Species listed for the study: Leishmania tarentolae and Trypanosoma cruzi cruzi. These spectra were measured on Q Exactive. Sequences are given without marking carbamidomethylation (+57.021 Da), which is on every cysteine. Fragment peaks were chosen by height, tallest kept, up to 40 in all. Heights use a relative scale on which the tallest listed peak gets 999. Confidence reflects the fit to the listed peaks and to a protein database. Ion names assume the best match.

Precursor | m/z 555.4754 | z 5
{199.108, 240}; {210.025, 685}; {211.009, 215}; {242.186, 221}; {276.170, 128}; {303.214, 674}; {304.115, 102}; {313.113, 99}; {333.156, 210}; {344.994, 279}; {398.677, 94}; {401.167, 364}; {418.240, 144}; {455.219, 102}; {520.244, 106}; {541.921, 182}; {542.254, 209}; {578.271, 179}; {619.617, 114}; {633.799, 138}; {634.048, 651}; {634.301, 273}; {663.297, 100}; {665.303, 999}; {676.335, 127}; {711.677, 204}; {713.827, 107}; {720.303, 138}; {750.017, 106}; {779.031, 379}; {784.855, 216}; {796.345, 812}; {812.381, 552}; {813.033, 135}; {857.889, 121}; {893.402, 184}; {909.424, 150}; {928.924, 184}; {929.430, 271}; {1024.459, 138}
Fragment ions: {"internal-PT": 199.108, "b(2)": 242.186, "internal-FK": 276.170, "y(2)": 303.214, "internal-TSD": 304.115, "y(5)²⁺": 333.156, "y(6)²⁺": 398.677, "internal-PTSD": 401.167, "y(3)": 418.240, "y(7)²⁺": 455.219, "y(4)": 578.271, "y(15)³⁺": 619.617, "y(5)": 665.303, "internal-PTSDFK": 676.335, "y(11)²⁺": 720.303, "y(6)": 796.345, "y(20)³⁺": 812.381, "y(13)²⁺": 857.889, "y(14)²⁺": 893.402, "y(7)": 909.424, "y(15)²⁺": 928.924, "y(15)²⁺ isotope": 929.430, "y(8)": 1024.459}
Ranking:
  LKPTSDFKAAFKDWNDLMSCDKR	99%
Matched intensity: 60%
Bonds covered: 13 of 22
Observed mass: 2772.341 Da
Stretches of unproven order: L1-K2, T4-K8, F11-K12, D13-N15, K22-R23